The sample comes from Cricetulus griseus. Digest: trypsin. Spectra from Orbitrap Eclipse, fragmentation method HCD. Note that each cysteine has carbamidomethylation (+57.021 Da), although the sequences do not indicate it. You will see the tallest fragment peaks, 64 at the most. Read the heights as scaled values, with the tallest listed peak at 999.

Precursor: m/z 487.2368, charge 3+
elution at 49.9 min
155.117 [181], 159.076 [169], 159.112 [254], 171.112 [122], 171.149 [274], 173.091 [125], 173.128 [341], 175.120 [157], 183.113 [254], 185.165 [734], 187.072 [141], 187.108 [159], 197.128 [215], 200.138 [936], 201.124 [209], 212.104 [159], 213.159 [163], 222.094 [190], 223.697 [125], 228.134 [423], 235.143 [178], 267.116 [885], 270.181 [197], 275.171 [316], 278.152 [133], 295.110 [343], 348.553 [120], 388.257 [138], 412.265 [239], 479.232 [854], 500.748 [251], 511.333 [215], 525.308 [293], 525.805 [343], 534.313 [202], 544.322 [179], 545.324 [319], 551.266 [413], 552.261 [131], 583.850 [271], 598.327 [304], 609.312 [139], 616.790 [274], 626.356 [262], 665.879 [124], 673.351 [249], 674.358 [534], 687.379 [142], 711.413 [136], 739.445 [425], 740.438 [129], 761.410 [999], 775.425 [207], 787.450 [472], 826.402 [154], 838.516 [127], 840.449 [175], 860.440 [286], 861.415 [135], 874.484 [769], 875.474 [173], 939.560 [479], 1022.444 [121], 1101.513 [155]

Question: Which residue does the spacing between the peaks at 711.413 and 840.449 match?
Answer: The peaks are 129.036 apart, matching glutamate (E) with residue mass 129.043.

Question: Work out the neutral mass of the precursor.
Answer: 1458.689 Da, the result of (m/z minus 1.00728) times 3.

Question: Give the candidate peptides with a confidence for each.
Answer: NLMTCEIHNTVK 0.99

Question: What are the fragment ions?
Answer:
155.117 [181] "?", 159.076 [169] "?", 159.112 [254] "?", 171.112 [122] "?", 171.149 [274] "?", 173.091 [125] "?", 173.128 [341] "?", 175.120 [157] "?", 183.113 [254] "?", 185.165 [734] "?", 187.072 [141] "?", 187.108 [159] "?", 197.128 [215] "?", 200.138 [936] "a2", 201.124 [209] "?", 212.104 [159] "?", 213.159 [163] "?", 222.094 [190] "?", 223.697 [125] "?", 228.134 [423] "b2", 235.143 [178] "?", 267.116 [885] "?", 270.181 [197] "?", 275.171 [316] "?", 278.152 [133] "?", 295.110 [343] "?", 348.553 [120] "?", 388.257 [138] "?", 412.265 [239] "?", 479.232 [854] "?", 500.748 [251] "y8 2+", 511.333 [215] "?", 525.308 [293] "?", 525.805 [343] "?", 534.313 [202] "?", 544.322 [179] "?", 545.324 [319] "?", 551.266 [413] "y9 2+", 552.261 [131] "?", 583.850 [271] "?", 598.327 [304] "y5", 609.312 [139] "?", 616.790 [274] "y10 2+", 626.356 [262] "?", 665.879 [124] "?", 673.351 [249] "?", 674.358 [534] "?", 687.379 [142] "?", 711.413 [136] "y6", 739.445 [425] "?", 740.438 [129] "?", 761.410 [999] "?", 775.425 [207] "?", 787.450 [472] "?", 826.402 [154] "?", 838.516 [127] "?", 840.449 [175] "y7", 860.440 [286] "?", 861.415 [135] "?", 874.484 [769] "?", 875.474 [173] "?", 939.560 [479] "?", 1022.444 [121] "?", 1101.513 [155] "?"

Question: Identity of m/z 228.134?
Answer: m/z 228.134 is assigned as b2, that is, the first 2 residues (NL), charge 1+.